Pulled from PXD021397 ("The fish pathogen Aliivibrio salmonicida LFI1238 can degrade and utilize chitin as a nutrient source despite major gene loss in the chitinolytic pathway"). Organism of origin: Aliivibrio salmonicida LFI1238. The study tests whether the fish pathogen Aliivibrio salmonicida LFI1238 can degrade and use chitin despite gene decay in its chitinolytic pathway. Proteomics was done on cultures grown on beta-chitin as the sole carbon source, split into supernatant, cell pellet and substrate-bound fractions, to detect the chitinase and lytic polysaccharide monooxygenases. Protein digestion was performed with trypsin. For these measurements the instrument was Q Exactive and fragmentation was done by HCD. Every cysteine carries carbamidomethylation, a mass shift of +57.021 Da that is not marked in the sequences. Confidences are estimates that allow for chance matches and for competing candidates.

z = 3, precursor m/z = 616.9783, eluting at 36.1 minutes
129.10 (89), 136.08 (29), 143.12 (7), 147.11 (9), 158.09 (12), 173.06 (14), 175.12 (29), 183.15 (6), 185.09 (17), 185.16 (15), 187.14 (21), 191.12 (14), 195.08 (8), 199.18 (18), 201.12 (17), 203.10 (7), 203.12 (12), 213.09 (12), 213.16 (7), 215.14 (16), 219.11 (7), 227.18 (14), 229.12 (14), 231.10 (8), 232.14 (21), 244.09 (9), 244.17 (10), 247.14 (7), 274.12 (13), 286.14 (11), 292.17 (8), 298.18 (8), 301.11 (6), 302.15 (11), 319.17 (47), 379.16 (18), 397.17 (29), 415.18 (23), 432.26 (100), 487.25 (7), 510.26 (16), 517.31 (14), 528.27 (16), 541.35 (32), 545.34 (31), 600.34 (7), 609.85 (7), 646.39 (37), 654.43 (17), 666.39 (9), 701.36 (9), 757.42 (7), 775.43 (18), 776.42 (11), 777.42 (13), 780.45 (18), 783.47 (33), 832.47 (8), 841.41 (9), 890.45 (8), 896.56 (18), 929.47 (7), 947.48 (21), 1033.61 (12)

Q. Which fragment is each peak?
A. 432.26: y4; 319.17: y3; 646.39: y6; 545.34: y5; 175.12: y1; 415.18: b4-H2O; 947.48: y9; 232.14: y2; 775.43: y7; 528.27: b5-H2O; 213.09: b2-H2O; 158.09: y1-NH3; 286.14: internal IDG; 302.15: y3-NH3; 244.09: internal DGA; 231.10: b2; 890.45: y8; 757.42: y7-H2O; 929.47: y9-H2O; 203.10: a2; 301.11: internal DGAG

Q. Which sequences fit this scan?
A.
1. ETTTIIDGAGDETIISGR [0.99]
Likely interfering peptide: YKDLIGQHIELPIVGR [z=3] - 292.17: b2; 541.35: y5; 654.43: y6; 783.47: y7; 896.56: y8; 1033.61: y9